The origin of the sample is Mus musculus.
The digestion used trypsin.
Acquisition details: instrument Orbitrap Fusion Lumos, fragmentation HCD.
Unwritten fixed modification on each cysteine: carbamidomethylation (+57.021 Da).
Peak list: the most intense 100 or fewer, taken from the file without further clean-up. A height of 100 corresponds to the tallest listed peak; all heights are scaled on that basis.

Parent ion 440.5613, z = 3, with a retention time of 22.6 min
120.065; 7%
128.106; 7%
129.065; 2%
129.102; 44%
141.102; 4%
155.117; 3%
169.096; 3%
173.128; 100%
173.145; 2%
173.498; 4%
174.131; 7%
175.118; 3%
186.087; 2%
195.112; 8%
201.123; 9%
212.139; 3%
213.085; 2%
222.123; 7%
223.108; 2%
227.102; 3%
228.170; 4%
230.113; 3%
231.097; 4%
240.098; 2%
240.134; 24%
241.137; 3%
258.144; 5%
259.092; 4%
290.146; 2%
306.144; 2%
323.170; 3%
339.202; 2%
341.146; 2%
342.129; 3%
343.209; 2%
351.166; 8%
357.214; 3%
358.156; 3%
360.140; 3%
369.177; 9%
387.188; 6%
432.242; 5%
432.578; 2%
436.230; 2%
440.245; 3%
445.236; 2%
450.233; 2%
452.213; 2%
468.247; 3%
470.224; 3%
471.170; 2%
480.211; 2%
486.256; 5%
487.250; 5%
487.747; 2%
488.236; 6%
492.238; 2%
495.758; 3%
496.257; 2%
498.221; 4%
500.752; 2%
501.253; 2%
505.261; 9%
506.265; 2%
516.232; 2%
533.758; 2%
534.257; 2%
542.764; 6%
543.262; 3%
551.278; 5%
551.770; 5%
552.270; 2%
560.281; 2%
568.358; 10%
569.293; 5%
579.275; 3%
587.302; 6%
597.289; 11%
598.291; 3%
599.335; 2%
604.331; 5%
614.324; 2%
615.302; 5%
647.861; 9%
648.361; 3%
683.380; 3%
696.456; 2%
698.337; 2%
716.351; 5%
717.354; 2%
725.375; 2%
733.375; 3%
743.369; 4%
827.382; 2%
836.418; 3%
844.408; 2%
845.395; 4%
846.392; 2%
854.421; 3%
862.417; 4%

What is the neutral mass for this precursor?
Mass (neutral) 1318.662 Da, computed as (m/z − 1.00728) × 3.

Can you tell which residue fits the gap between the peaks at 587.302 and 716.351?
The observed gap, 129.049, agrees with the residue mass of glutamate (E), 129.043.

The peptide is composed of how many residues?
11 residues long.

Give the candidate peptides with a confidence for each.
- SIEKEEVKEQT, 99%

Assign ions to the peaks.
m/z 120.065: y1
m/z 173.128: a2
m/z 174.131: a2 M+1
m/z 201.123: b2
m/z 230.113: y2-H2O
m/z 231.097: y2-NH3
m/z 339.202: internal EVK-H2O
m/z 357.214: internal EVK
m/z 360.140: y3-NH3
m/z 369.177: internal EKE-H2O
m/z 387.188: internal EKE
m/z 486.256: internal KEEV
m/z 487.250: y4-H2O
m/z 488.236: y4-NH3
m/z 495.758: y8^2
m/z 496.257: y8^2 M+1
m/z 505.261: y4
m/z 506.265: y4 M+1
m/z 516.232: internal EKEE
m/z 551.278: y9-H2O^2
m/z 551.770: y9-NH3^2
m/z 552.270: y9-NH3^2 M+1
m/z 560.281: y9^2
m/z 569.293: b5-H2O
m/z 587.302: b5
m/z 604.331: y5
m/z 698.337: b6-H2O
m/z 716.351: b6
m/z 717.354: b6 M+1
m/z 733.375: y6
m/z 844.408: y7-H2O
m/z 845.395: y7-NH3
m/z 846.392: y7-NH3 M+1
m/z 862.417: y7

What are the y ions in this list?
y1, y4, y5, y6, y7, y8 and y9.

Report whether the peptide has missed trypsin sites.
Yes, 2; the enzyme did not cut after K4 and K8.